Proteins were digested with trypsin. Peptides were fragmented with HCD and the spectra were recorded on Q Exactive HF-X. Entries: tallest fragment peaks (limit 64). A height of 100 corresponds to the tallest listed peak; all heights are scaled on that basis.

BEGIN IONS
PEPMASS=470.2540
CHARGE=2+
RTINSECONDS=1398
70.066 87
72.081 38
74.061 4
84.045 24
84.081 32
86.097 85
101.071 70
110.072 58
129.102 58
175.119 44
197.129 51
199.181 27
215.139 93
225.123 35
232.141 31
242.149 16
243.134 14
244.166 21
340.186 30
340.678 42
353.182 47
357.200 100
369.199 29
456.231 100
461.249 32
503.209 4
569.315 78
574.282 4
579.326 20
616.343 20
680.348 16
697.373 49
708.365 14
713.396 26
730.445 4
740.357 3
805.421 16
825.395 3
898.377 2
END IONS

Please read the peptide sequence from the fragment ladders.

At charge 2+, a precursor m/z of 470.2540 gives a neutral mass of 938.493 Da.

For the y series, read from the C-terminus and start from water plus a proton (19.018):
y1 175.119: +156.101 = R
y2 232.141: +57.022 = G
y3 369.199: +137.058 = H
y4 456.231: +87.032 = S
y5 569.315: +113.084 = L/I
y6 697.373: +128.058 = Q
Gap from the last y ion to MH+: 242.13 = a mass that would fit E + L/I, or K + N

b ladder from the N-terminus, baseline proton = 1.007:
b2 243.134: +242.127 = a mass that would fit E + L/I, or K + N
b? 708.365: +465.231 = an unresolved gap
Delta mass, final b ion to full peptide (MH+ minus water): 213.13 = a mass that would fit G + R, or N + V

That gives <gap 242.127>QLSHGR; these steps do not settle the rest. I and L are not distinguished.

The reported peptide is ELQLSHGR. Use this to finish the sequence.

The gap of 242.127 is EL, calculated 242.127.
The peptide's calculated mass is 938.493 Da.

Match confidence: 0.99
Peak annotations: 456.231 = y4, 215.139 = a2, 86.097 = L/I immonium, 569.315 = y5, 101.071 = Q immonium, 110.072 = H immonium, 697.373 = y6, 353.182 = b3-H2O, 175.119 = y1, 340.678 = y6-NH3++, 225.123 = b2-H2O, 461.249 = precursor-H2O++, 232.141 = y2, 340.186 = y6-H2O++, 369.199 = y3, 84.045 = E-H2O immonium, 242.149 = LQ internal, 680.348 = y6-NH3, 708.365 = b6, 243.134 = b2